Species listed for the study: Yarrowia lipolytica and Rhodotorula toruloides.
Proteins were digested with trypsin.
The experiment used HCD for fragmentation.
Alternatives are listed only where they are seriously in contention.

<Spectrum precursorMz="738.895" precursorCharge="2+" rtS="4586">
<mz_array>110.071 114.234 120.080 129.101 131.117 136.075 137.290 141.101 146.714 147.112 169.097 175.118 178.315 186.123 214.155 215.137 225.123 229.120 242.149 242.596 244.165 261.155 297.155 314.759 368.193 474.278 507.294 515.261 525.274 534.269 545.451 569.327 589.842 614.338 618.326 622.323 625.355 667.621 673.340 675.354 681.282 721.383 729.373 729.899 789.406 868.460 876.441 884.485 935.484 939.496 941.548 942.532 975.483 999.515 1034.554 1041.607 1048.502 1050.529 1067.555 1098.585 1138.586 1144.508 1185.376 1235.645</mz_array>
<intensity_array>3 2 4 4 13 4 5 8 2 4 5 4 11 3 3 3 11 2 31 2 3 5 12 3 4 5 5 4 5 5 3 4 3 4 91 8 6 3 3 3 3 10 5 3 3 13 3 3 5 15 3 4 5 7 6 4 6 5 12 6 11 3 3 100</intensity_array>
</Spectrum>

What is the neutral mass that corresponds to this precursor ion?
It comes to 1475.775 Da, via (m/z − 1.00728) × 2.

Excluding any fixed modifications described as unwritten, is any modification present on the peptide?
No reportable modification.

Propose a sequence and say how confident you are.
  LQPAQAFVDFVNK | 0.99

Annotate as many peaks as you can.
- y_1, 147.112
- y_2, 261.155
- y_4, 507.294
- y_5, 622.323
- y_6, 721.383
- y_7, 868.460
- y_8, 939.496
- y_9, 1067.555
- y_9 2+, 534.269
- y_10, 1138.586
- y_11, 1235.645
- y_11 2+, 618.326
- b_2, 242.149
- y_1-H2O, 129.101
- y_9-NH3, 1050.529
- y_9-H2O 2+, 525.274
- y_12-H2O 2+, 673.340
- b_2-NH3, 225.123
- a_2, 214.155
- parent-H2O 2+, 729.899
- int(PA-CO), 141.101
- int(PA), 169.097
- int(QPA), 297.155
- int(PAQA), 368.193
- int(PAQAF), 515.261
- imm. F, 120.080

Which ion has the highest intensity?
m/z 1235.645: y_11, the last 11 residues (PAQAFVDFVNK), charge 1+.

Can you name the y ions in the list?
y1, y2, y4, y5, y6, y7, y8, y9, y10 and y11.